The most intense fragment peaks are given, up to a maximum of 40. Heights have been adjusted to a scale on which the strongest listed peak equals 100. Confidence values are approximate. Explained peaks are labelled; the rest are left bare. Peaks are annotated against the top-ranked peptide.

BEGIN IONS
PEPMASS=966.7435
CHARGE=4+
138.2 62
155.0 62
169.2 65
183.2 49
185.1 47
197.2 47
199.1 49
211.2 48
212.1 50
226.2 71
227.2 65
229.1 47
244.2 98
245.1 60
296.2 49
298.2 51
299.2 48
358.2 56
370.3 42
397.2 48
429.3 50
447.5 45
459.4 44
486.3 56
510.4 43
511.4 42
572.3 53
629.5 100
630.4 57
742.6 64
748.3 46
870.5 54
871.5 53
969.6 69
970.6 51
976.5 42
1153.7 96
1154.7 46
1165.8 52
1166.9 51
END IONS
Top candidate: unknown

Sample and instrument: Biological source: Mus musculus. Note that the instrument was Orbitrap Fusion Lumos. MS2 resolution: low (0.5 m/z tolerance).